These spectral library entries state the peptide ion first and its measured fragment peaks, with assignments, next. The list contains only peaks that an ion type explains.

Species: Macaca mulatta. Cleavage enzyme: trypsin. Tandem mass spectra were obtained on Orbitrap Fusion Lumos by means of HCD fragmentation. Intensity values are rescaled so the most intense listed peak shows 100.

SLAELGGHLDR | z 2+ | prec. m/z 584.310
173.092 6 (internal AE-28); 173.128 78 (a2); 175.119 13 (y1); 201.087 20 (internal AE); 201.123 48 (b2); 254.150 3 (b3-18);
272.161 27 (b3); 290.146 4 (y2); 314.171 7 (internal LAE); 327.670 4 (y6^2); 373.209 6 (a4); 384.212 13 (y7^2);
401.204 22 (b4); 403.230 6 (y3); 439.729 9 (y8-18^2); 448.733 7 (y8^2); 484.252 29 (y9^2); 486.293 3 (a5);
514.287 2 (b5); 540.289 7 (y4); 575.302 3 (precursor-18^2); 597.312 16 (y5); 654.332 100 (y6); 750.394 2 (y7-17);
765.385 2 (b8); 767.416 63 (y7); 878.449 6 (y8-18); 896.457 42 (y8); 949.489 2 (y9-18); 967.495 77 (y9);
993.495 3 (b10)
Probability correct: 0.99

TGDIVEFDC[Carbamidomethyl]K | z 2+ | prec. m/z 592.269
120.081 3 (F immonium); 129.102 7 (y1-18); 131.081 10 (a2); 133.043 4 (C(cam) immonium); 147.113 5 (y1); 159.076 19 (b2);
185.165 3 (internal IV-28); 201.123 14 (internal DI-28); 213.159 4 (internal IV); 229.118 8 (internal DI); 256.093 6 (b3-18); 274.104 100 (b3);
286.140 3 (internal GDI); 289.133 4 (y2-18); 307.144 40 (y2); 359.193 26 (a4); 387.188 15 (b4); 422.171 13 (y3);
458.260 3 (a5); 468.247 3 (b5-18); 486.260 3 (b5); 569.240 28 (y4); 680.270 11 (y5-18); 698.283 56 (y5);
797.351 79 (y6); 910.436 21 (y7); 1025.463 17 (y8); 1082.481 13 (y9)
Probability correct: 0.99

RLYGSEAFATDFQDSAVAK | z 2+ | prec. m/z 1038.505
218.150 51 (y2); 317.218 30 (y3); 475.290 21 (y5); 567.768 15 (y11-18^2); 606.287 25 (b11^2); 777.388 22 (b7);
865.438 19 (y8); 924.448 46 (b8); 995.499 40 (b9); 1029.988 27 (precursor-17^2); 1096.538 35 (b10); 1211.565 100 (b11);
1358.632 33 (b12); 1601.719 45 (b14); 1759.786 23 (b16); 1858.854 17 (b17)
Probability correct: 0.99

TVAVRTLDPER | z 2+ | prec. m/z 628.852
173.128 4 (a2); 175.119 13 (y1); 201.124 2 (b2); 272.161 2 (b3); 384.189 2 (y3-17); 401.215 95 (y3);
620.338 1 (precursor-17^2); 620.845 2 (precursor-17^2 13C); 730.375 1 (y6); 856.492 100 (b8); 869.450 1 (y7-17); 1039.559 4 (y9-17);
1082.583 5 (b10)
Probability correct: 0.99

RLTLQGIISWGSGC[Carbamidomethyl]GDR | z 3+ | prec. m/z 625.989
159.092 46 (W immonium); 175.119 17 (y1); 201.125 9 (internal IS); 335.206 8 (b6^2); 391.750 10 (b7^2); 439.171 9 (y8-17^2);
491.196 8 (y9^2); 507.198 9 (y4); 564.219 18 (y5); 651.251 19 (y6); 669.407 64 (b6); 708.275 100 (y7);
754.496 13 (a7); 782.490 67 (b7); 894.351 31 (y8); 895.575 36 (b8); 963.374 9 (y9-18); 964.592 16 (b9-18);
981.385 71 (y9); 982.608 25 (b9); 1094.470 12 (y10)
Probability correct: 0.99